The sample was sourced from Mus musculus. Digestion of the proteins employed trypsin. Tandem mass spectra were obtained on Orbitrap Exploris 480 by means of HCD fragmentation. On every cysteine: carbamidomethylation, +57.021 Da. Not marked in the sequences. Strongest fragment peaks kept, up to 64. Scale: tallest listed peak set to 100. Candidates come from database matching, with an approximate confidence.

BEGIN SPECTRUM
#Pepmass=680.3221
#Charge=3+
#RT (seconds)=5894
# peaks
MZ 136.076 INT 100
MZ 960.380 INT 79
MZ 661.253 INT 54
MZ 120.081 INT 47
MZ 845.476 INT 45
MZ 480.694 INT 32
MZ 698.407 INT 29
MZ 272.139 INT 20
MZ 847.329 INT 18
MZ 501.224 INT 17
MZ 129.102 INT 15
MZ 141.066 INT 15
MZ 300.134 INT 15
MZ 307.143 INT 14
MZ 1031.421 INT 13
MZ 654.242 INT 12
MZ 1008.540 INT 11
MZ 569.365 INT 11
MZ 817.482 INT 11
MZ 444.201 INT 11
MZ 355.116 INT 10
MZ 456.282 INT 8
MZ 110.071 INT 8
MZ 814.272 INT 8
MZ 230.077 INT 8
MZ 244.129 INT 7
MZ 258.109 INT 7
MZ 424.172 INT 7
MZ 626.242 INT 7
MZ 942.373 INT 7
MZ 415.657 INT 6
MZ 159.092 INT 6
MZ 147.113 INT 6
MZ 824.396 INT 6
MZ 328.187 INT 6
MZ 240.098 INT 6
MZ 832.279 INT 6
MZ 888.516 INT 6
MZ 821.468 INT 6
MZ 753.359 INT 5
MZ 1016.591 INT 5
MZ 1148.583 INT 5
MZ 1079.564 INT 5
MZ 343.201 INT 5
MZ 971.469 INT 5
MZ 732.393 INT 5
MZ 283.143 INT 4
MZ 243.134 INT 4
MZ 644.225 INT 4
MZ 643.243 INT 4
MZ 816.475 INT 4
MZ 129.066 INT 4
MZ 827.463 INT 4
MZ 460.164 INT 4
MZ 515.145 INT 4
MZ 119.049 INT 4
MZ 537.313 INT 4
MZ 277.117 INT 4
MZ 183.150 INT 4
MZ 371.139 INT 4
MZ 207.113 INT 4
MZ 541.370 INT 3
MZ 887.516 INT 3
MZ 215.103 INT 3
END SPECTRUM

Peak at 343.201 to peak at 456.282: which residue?
Observed difference: 113.081. Matching residue: leucine or isoleucine (L/I). Residue mass: 113.084.

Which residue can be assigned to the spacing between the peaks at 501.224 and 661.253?
The residue mass of cysteine (C) with carbamidomethylation is 160.031, which matches the gap of 160.029.

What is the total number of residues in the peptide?
Its length is 16 residues.

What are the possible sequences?
KDVLIEFYAP(ox)WCGHCK
Certainty: high

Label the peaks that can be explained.
Imm-Y: 136.076
y(7): 960.380
y(5): 661.253
Imm-F: 120.081
b(7): 845.476
y(7)^2+: 480.694
b(6): 698.407
P(ox)W-CO internal: 272.139
y(6): 847.329
y(4): 501.224
y(1)-H2O: 129.102
P(ox)W internal: 300.134
y(2): 307.143
y(8): 1031.421
P(ox)WCGH internal: 654.242
b(8): 1008.540
b(5): 569.365
a(7): 817.482
y(3): 444.201
CGH internal: 355.116
b(4): 456.282
Imm-H: 110.071
P(ox)WCGHC internal: 814.272
b(2): 244.129
y(6)^2+: 424.172
y(6)-NH3^2+: 415.657
Imm-W: 159.092
y(1): 147.113
DVL internal: 328.187
b(3): 343.201
IE internal: 243.134
y(5)-NH3: 644.225
b(7)-H2O: 827.463
P(ox)WC internal: 460.164
CGHC internal: 515.145
EF internal: 277.117
a(5): 541.370
DV internal: 215.103

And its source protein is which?
Protein disulfide-isomerase A3 (Pdia3, P27773), residues 395 to 410 (not unique: other genes encoding it, 1).

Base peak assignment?
Ion: Imm-Y. m/z: 136.076. Corresponds to the immonium ion of tyrosine.

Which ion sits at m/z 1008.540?
Assignment for m/z 1008.540: b(8), i.e. the first 8 residues (KDVLIEFY), charge 1+.

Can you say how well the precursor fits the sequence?
Referenced to the computed m/z of 680.3220, the error is +0.2 ppm.